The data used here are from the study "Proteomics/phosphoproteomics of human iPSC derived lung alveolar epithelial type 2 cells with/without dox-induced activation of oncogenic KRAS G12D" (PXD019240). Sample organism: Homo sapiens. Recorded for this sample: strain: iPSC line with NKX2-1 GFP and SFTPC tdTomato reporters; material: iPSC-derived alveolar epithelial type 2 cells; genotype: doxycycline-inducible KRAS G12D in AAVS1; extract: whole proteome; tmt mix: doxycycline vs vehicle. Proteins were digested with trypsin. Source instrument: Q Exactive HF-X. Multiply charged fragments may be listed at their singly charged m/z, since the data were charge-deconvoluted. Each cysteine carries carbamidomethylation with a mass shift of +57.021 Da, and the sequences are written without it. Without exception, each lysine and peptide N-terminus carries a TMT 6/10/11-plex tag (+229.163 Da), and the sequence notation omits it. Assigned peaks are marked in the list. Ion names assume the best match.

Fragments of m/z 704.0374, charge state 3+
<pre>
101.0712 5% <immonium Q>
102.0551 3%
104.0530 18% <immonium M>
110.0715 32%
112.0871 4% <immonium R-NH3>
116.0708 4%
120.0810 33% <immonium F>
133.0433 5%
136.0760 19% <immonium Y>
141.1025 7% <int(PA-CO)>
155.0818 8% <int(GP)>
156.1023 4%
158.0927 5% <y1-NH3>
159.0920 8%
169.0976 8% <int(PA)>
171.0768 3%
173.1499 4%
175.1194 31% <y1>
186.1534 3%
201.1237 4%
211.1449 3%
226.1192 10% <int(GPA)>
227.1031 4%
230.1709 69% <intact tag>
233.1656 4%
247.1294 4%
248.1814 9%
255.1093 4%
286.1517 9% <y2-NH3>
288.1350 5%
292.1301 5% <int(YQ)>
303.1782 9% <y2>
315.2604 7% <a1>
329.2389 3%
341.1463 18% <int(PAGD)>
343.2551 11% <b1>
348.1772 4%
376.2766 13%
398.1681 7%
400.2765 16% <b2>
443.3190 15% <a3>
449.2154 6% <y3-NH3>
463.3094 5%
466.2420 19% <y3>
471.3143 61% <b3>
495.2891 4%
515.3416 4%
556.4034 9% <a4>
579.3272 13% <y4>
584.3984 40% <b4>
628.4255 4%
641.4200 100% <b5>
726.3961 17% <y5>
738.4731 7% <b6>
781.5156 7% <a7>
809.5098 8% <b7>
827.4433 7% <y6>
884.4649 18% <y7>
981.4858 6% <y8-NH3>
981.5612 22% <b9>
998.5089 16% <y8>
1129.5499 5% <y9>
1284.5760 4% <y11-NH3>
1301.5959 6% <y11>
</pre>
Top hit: LGALGPAGDMNGTFLYQR
Confidence: secure, 99%
Other contenders: -
Theoretical neutral mass: 2109.0880 Da | Intensity explained: 82% | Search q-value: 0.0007 | Order taken from the database: G8-D9